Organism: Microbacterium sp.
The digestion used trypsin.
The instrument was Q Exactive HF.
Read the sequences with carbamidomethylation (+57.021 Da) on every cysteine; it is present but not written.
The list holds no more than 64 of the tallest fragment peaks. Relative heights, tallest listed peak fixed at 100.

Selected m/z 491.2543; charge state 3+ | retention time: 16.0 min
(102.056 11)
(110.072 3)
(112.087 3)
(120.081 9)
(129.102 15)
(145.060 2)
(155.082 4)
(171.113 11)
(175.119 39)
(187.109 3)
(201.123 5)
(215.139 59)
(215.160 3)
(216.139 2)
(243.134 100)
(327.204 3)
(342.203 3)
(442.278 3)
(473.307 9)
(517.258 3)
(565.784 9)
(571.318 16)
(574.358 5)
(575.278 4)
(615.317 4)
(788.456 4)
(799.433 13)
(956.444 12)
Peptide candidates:
* LEVPGSGTRPTSDR (0.90)
Modified residues: none | Monoisotopic mass: 1470.7427 Da | Precursor mass error: -1.1 ppm | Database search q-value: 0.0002 | Precursor neutral mass: 1470.741 Da | Order not fixed by the main ion series: L1-E2, G5-R9, P10-D13
Marked peaks: 243.134 = b_2, 215.139 = a_2, 175.119 = y_1, 102.056 = immonium E, 565.784 = y_11++, 575.278 = y_5, 155.082 = internal-PG, 615.317 = y_12++, 112.087 = immonium R-NH3, 342.203 = b_3, 517.258 = y_10++, 145.060 = internal-GS